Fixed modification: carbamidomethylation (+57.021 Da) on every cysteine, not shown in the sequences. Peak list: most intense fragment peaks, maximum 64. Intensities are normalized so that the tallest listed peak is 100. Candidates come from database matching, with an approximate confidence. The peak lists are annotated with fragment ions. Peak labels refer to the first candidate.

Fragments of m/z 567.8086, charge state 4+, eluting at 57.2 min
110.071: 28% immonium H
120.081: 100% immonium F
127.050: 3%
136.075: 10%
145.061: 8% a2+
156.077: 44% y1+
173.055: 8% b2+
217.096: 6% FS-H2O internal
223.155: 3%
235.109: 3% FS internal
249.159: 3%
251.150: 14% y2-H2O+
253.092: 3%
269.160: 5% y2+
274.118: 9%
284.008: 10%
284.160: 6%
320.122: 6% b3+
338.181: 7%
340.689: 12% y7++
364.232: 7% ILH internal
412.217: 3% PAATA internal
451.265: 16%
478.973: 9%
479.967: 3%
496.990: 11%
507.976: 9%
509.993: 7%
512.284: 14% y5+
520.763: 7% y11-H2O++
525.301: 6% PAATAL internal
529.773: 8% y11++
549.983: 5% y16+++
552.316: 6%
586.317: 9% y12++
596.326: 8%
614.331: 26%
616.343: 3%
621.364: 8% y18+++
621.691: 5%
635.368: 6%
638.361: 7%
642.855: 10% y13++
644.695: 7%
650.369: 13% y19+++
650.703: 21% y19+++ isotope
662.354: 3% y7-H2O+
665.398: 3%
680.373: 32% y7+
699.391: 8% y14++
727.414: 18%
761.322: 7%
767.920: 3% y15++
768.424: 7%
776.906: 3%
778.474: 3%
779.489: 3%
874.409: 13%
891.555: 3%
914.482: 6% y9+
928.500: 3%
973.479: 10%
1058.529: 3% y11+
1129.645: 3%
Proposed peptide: DGFSTILHLLLGSPHPAATALH
P(correct): 99%
Formula: C104H162N28O29
Error: -0.4 ppm
Matched intensity: 62%
Backbone bonds with an ion: 14 of 21
Protein's organism: Homo sapiens

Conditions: The sample derives from Homo sapiens. Fragmentation = HCD.